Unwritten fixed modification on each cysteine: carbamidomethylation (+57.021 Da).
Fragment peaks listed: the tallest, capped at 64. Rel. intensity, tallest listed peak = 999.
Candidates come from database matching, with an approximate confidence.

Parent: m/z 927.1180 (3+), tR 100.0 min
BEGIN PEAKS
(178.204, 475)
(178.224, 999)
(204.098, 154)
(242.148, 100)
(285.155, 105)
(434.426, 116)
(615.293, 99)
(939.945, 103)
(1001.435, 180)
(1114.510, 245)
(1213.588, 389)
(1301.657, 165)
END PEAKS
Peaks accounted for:
- y2 +GQ, 204.098
- b5, 615.293
- b8 +EEQ, 1001.435
- b9 +L, 1114.510
- b10 +V, 1213.588
- LGN internal, 285.155
Proposed peptide: NISHYEEQLVK[GG]MFGSSVDLGNLGQ
How sure: tentative, 60%
Neutral mass: 2778.332 Da

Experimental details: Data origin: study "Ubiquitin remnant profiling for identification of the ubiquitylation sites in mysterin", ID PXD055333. Sample: Homo sapiens. The sample: strain: HEK293T; material: cells; genotype: mysterin RING finger mutant (H4014N) overexpression; extract: K-ε-GG ubiquitin remnant peptide enrichment. Protein digestion was performed with trypsin. Setup: Orbitrap Fusion Lumos, HCD.